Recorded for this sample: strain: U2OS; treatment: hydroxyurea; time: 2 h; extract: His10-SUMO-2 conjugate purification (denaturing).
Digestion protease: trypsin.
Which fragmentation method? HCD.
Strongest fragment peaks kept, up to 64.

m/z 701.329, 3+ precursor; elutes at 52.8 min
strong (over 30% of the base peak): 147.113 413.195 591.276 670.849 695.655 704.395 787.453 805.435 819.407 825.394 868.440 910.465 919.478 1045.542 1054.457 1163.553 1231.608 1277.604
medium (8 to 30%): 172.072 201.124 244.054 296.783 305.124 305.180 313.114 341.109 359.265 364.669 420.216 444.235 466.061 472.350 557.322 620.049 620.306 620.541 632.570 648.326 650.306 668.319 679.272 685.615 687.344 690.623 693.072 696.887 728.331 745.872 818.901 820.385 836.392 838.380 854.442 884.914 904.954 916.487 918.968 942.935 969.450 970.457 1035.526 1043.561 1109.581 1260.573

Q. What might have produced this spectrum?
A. (carb)-RIMLFTNEDNPHGNDSAK - 0.99

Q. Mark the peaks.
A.
y_1	147.11
int(GN)	172.07
y_2-NH3	201.12
y_3	305.18
y_7^2	364.67
y_8^2	413.20
y_4	420.22
b_3	444.24
b_4	557.32
y_6	591.28
precursor-NH3^3	695.66
b_5	704.40
y_7	728.33
b_6	805.44
y_8	825.39
b_7	919.48
b_16^2	942.94
b_17-H2O^2	969.45
y_10	1054.46
b_9	1163.55
b_10-NH3	1260.57
b_10	1277.60